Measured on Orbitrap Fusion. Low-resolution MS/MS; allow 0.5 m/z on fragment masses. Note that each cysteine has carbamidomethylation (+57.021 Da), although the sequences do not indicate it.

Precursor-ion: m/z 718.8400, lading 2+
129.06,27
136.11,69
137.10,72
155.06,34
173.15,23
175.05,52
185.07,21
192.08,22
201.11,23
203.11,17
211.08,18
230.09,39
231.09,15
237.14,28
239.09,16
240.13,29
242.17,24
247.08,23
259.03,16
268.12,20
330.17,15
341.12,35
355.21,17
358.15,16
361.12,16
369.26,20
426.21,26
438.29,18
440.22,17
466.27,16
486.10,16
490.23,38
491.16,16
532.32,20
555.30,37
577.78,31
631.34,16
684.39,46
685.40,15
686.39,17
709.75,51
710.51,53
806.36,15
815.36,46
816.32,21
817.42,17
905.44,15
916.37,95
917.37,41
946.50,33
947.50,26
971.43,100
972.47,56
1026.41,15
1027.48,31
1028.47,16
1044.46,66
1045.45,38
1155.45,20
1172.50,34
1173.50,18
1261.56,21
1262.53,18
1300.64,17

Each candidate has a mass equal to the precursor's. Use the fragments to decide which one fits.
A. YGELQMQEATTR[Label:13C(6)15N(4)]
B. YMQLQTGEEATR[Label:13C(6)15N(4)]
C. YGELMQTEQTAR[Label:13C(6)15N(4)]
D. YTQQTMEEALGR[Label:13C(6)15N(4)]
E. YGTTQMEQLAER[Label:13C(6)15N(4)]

Choose D, YTQQTMEEALGR[Label:13C(6)15N(4)].

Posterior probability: 99%
Interpreted peaks: y_8 = 916.37, y_9 = 1044.46, prec-18^2 = 709.75, y_6 = 684.39, y_7 = 815.36, y_8 isotope = 917.37, y_9 isotope = 1045.45, y_5 = 555.30, y_10 = 1172.50, a_2 = 237.14, y_4 = 426.21, y_2 = 242.17, b_2-18 = 247.08, y_1 = 185.07, y_7 isotope = 816.32, y_10 isotope = 1173.50, y_3 = 355.21, y_9-18 = 1026.41, y_6 isotope = 685.40